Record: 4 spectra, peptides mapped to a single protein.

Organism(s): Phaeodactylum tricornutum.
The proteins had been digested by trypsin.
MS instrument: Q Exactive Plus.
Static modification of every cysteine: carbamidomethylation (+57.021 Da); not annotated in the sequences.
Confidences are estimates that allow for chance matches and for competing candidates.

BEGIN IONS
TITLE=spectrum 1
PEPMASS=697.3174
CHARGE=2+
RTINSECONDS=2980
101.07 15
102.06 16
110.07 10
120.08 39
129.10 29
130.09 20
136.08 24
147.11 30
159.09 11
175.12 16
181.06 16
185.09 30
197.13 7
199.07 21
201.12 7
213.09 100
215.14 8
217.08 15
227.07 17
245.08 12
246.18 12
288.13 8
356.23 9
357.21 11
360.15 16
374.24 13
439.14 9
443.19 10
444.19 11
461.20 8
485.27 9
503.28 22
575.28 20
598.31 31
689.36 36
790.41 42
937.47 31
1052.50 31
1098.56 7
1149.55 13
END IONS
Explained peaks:
101.07  imm(Q)
102.06  a1
120.08  imm(F)
129.10  y1-18
130.09  y1-17
147.11  y1
159.09  imm(W)
185.09  internal DP-28
213.09  internal DP
217.08  a2
227.07  b2-18
245.08  b2
246.18  y2
288.13  internal TW
356.23  y3-18
357.21  y3-17
360.15  internal PDF
374.24  y3
439.14  b4-18
444.19  internal WEQ
461.20  internal PDFT
485.27  y4-18
503.28  y4
575.28  y9(2+)
689.36  y5
790.41  y6
937.47  y7
1052.50  y8
1149.55  y9
Shortlist: {"EDPDFTWEQVK": "almost certain, 99%"}

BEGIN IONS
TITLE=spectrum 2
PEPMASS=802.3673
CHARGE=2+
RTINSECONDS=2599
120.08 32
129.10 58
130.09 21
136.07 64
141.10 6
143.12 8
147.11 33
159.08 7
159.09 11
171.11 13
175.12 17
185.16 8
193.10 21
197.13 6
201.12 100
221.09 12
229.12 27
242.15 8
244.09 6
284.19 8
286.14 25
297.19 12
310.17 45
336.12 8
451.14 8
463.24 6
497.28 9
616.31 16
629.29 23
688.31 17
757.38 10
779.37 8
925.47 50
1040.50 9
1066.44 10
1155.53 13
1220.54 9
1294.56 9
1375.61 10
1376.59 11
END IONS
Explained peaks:
120.08  imm(F)
129.10  y1-18
130.09  y1-17
136.07  imm(Y)
143.12  internal IG-28
147.11  y1
171.11  internal IG
193.10  internal GY-28
201.12  a2
221.09  internal GY
229.12  b2
286.14  b3
297.19  internal PAK
310.17  y2
336.12  internal GYD
451.14  internal GYDD
463.24  y8(2+)
616.31  internal PAKGFD
629.29  y5
688.31  y12(2+)
757.38  y6
925.47  y8
1040.50  y9
1155.53  y10
1294.56  b12
1375.61  y12
Shortlist: {"DIGYDDPAKGFDYK": "almost certain, 99%"}

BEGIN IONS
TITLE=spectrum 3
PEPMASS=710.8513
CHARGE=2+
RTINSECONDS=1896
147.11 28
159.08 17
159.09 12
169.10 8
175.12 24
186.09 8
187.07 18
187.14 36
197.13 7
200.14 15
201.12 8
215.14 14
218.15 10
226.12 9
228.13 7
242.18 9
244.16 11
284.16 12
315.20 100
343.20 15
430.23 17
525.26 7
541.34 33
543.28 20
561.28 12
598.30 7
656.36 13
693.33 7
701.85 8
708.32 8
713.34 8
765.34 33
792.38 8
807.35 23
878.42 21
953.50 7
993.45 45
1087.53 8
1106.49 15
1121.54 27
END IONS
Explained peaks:
147.11  y1
159.08  a2
169.10  internal PA
187.07  b2
200.14  y2-18
201.12  y2-17
218.15  y2
242.18  internal IK
315.20  y3
430.23  y4
525.26  b5-18
543.28  b5
561.28  y10(2+)
656.36  b6
701.85  p-18(2+)
708.32  y6
765.34  y7
878.42  y8
993.45  y9
1106.49  b10
1121.54  y10
Shortlist: {"DAIKDIGYDDPAK": "almost certain, 99%"}

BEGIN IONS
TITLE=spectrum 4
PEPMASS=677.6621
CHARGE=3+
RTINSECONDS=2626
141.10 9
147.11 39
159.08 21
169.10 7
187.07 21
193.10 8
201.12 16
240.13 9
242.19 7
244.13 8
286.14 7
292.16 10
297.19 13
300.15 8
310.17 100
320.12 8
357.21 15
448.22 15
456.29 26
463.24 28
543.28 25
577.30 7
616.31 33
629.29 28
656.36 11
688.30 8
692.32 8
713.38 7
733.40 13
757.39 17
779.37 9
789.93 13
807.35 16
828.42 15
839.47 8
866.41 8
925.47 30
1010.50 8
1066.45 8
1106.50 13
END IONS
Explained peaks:
141.10  internal PA-28
147.11  y1
159.08  a2
169.10  internal PA
187.07  b2
242.19  internal IK
244.13  internal KD
286.14  internal DIG
292.16  y2-18
297.19  internal PAK
300.15  b3
310.17  y2
320.12  internal GFD
357.21  internal IKD
448.22  internal KGFD
463.24  y8(2+)
543.28  b5
616.31  internal PAKGFD
629.29  y5
656.36  b6
688.30  y12(2+)
713.38  b7
757.39  y6
828.42  y7
866.41  y15(2+)
925.47  y8
1106.50  b10
Shortlist: {"DAIKDIGYDDPAKGFDYK": "almost certain, 99%"}

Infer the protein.
S-adenosylmethionine synthase (PHATRDRAFT_bd913, B7S466).

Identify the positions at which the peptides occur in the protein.
DAIKDIGYDDPAK (73-85), DAIKDIGYDDPAKGFDYK (73-90), DIGYDDPAKGFDYK (77-90), EDPDFTWEQVK (372-382).

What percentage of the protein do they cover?
A total of 29 of 386 residues (8%).